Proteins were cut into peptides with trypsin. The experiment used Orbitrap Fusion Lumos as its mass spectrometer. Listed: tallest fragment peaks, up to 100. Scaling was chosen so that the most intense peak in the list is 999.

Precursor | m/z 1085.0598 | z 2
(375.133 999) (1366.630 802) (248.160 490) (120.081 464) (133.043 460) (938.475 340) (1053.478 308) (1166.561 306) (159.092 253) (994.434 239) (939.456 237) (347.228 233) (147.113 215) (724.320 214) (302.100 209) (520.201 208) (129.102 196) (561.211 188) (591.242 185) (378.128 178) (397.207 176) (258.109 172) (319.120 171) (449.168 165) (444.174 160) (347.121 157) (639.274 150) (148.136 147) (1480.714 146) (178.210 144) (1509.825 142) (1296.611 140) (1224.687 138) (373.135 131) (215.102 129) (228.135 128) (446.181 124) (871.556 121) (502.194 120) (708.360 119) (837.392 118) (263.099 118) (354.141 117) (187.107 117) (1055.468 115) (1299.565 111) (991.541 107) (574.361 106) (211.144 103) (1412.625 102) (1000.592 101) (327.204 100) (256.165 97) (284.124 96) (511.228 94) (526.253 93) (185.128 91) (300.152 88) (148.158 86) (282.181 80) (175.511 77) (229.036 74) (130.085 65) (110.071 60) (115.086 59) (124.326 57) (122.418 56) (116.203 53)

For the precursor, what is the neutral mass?
That works out to 2168.105 Da: (m/z − 1.00728) × 2.

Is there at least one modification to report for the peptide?
Modified: yes (carbamidomethylation on C3).

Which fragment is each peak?
b3 375.133, y2 248.160, imm C(cam) 133.043, imm W 159.092, y3 347.228, y1 147.113, y1-H2O 129.102, b4 561.211, y14 1509.825, y11 1224.687, b2 215.102, VC[Carbamidomethyl]W internal 446.181, y8 871.556, SHE internal 354.141, a2 187.107, y5 574.361, NLV internal 327.204, y1-NH3 130.085, imm H 110.071

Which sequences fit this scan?
DVC[Carbamidomethyl]WVDGISHELAINLVTK
Estimated probability: 99%